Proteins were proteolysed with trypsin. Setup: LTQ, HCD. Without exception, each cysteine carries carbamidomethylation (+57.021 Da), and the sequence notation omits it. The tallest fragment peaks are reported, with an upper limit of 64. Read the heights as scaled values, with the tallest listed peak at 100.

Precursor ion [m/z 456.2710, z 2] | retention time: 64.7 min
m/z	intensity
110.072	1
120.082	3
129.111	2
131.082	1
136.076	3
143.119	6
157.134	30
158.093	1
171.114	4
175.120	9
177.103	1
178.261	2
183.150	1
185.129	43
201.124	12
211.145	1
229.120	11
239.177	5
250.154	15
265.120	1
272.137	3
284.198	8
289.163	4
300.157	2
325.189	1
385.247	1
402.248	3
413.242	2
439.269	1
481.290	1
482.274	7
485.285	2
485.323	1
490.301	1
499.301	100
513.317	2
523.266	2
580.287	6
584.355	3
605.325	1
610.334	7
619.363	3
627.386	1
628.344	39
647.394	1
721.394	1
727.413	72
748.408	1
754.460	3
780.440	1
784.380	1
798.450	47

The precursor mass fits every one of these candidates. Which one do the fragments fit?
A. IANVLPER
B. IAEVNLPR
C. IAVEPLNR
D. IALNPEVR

C fits best. Matched b and y ions: 4 for A, 7 for B, 11 for C and 4 for D.

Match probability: 99%
Fragment assignments:
y1 175.120
y2 289.163
y3 402.248
y4 499.301
y4++ 250.154
y5 628.344
y6 727.413
y7 798.450
b2 185.129
b3 284.198
b4 413.242
y1-NH3 158.093
y2-NH3 272.137
y4-H2O 481.290
y4-NH3 482.274
y5-H2O 610.334
y7-H2O 780.440
a2 157.134
a4 385.247
internal AV-CO 143.119
internal AV 171.114
internal PL-CO 183.150
internal VE-CO 201.124
internal PL 211.145
internal VE 229.120
internal AVE 300.157
internal PLN 325.189